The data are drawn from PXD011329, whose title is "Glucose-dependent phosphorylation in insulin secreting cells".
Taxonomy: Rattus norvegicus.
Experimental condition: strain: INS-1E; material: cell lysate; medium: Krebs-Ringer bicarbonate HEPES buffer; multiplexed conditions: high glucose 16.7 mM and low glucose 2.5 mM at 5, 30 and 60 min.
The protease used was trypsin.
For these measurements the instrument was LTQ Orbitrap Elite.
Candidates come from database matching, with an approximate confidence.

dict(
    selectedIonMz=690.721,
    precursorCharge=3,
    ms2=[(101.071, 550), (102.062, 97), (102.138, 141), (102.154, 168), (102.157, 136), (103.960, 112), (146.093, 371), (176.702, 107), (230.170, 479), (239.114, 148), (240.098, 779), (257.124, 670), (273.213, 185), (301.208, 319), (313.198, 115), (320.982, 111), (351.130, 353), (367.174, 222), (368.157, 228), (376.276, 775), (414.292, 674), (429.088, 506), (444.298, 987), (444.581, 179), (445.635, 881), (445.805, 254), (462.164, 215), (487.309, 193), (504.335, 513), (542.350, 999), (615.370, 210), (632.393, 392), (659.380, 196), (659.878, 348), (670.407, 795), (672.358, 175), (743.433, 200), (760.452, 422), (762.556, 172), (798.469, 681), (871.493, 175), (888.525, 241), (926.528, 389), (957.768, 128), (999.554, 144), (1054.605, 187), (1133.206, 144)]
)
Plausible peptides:
1. [TMT6plex]-ALQQQQQQQQQQK[TMT6plex], very high
PTMs: a TMT 6/10/11-plex tag on the N-terminus and a TMT 6/10/11-plex tag on K13
Elemental formula: C81[13C]8H150N26[15N]2O28
Bonds covered: 10 of 12
Observed mass: 2069.141 Da
Residues whose order the peaks leave open: none
What each peak is: imm(Q) = 101.071 | whole tag = 230.170 | int QQ = 257.124 | a1 = 273.213 | b1 = 301.208 | y1 = 376.276 | b2 = 414.292 | y2-17 = 487.309 | y2 = 504.335 | b3 = 542.350 | y3-17 = 615.370 | y3 = 632.393 | b4 = 670.407 | y4-17 = 743.433 | y4 = 760.452 | b5 = 798.469 | y5-17 = 871.493 | b6 = 926.528